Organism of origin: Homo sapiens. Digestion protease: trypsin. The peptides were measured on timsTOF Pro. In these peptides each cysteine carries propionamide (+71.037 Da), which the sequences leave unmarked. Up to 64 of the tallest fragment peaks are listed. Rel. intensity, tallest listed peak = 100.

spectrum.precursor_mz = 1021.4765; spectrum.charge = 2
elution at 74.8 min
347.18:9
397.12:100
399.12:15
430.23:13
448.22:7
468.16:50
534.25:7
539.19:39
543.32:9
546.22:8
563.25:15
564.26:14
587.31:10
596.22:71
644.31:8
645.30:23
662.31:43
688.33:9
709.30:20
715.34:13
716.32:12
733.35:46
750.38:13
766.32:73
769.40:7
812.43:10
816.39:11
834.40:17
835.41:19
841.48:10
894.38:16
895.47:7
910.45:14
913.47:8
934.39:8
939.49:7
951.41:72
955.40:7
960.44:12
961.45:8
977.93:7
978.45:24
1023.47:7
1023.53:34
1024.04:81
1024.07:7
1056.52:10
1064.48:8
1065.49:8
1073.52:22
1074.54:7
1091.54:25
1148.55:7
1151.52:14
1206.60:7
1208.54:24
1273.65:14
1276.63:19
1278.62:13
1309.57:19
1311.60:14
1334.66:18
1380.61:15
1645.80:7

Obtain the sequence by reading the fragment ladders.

Taking the precursor at m/z 1021.4765 with its charge of 2+, we get a neutral mass of 2040.938 Da.

y series, C-terminal end first, starting from the mass of water plus a proton (19.018):
y(n) 397.12: +378.10 = a gap, not read here
y(n) 468.16: +71.04 = A
y(n) 539.19: +71.03 = A
y(n) 596.22: +57.03 = G
y(n) 709.30: +113.08 = L/I
y(n) 766.32: +57.02 = G
y(n) 894.38: +128.06 = Q
y(n) 951.41: +57.03 = G
y(n) 1064.48: +113.07 = L/I
y(n) 1151.52: +87.04 = S
y(n) 1208.54: +57.02 = G
y(n) 1309.57: +101.03 = T
y(n) 1380.61: +71.04 = A
Final y -> MH+: 661.34 = a gap, not read here

b ions, from the N-terminus, starting at a proton (1.007):
b(n) 347.18: +346.17 = a gap, not read here
b(n) 448.22: +101.04 = T
b(n) 563.25: +115.03 = D
b(n) 662.31: +99.06 = V
b(n) 733.35: +71.04 = A
b(n) 834.40: +101.05 = T
b(n) 978.45: +144.05 = possibly G + S (order not shown)
b(n) 1091.54: +113.09 = L/I
b(n) 1148.55: +57.01 = G
b(n) 1276.63: +128.08 = Q

Together the steps give [346.17]TDVATGSLGQGLGAA[378.10], with each open stretch written as its mass. L stands for leucine or isoleucine, which have the same mass.

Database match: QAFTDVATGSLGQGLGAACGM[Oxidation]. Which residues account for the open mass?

346.17 = QAF (calculated 346.164)
378.10 = C[Propionamide]GM[Oxidation] (calculated 378.103)
Total: 2040.924 Da calculated, 2040.938 Da from the precursor.

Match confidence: 99%
Annotated peaks: 397.12: y3, 468.16: y4, 539.19: y5, 596.22: y6, 709.30: y7, 766.32: y8, 894.38: y9, 951.41: y10, 1064.48: y11, 1151.52: y12, 1208.54: y13, 1309.57: y14, 1380.61: y15, 347.18: b3, 448.22: b4, 563.25: b5, 662.31: b6, 733.35: b7, 834.40: b8, 978.45: b10, 1091.54: b11, 1148.55: b12, 1276.63: b13, 1645.80: b18, 934.39: y10-NH3, 546.22: b5-NH3, 644.31: b6-H2O, 645.30: b6-NH3, 715.34: b7-H2O, 716.32: b7-NH3, 816.39: b8-H2O, 960.44: b10-H2O, 1073.52: b11-H2O, 835.41: b8 iso1